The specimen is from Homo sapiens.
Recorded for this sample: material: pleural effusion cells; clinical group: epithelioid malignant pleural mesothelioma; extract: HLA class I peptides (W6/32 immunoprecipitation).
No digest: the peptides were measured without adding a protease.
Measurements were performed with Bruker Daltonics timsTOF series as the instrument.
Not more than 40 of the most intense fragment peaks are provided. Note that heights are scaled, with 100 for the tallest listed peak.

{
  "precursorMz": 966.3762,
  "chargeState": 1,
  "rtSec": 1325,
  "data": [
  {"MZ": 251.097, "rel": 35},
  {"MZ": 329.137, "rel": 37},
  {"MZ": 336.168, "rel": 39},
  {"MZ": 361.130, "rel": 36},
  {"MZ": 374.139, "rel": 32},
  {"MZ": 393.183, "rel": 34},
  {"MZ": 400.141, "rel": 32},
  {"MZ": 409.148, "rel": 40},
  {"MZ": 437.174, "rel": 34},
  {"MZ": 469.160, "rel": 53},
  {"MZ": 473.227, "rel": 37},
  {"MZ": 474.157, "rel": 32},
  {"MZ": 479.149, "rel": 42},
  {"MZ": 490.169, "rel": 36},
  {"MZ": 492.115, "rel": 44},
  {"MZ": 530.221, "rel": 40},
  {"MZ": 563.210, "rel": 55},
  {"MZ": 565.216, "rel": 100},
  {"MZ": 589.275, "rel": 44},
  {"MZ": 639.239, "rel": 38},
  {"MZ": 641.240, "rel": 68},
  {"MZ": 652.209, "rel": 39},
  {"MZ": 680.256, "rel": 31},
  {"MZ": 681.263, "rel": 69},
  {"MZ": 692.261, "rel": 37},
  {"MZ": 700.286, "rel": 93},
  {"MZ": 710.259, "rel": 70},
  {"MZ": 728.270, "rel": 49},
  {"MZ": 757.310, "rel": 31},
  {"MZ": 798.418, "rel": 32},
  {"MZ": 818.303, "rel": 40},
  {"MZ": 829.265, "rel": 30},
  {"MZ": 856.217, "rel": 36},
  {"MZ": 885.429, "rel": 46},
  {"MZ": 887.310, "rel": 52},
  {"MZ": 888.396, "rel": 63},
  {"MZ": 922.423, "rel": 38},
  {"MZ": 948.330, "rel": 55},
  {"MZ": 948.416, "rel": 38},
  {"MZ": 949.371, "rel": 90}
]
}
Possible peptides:
- YSDASGFGY: very likely, 90%
PTMs: none; Calculated mass: 965.3767 Da; Error: -8.0 ppm; Matched intensity: 27%; Backbone bonds with an ion: 3 of 8; Order not fixed by the main ion series: Y1-S2, D3-A4, S5-F7, G8-Y9
Peaks accounted for:
mz,ion
251.097,b2
361.130,int SDAS
437.174,b4
530.221,y5
563.210,b6-18
700.286,a7
710.259,b7-18
728.270,b7
949.371,prec-17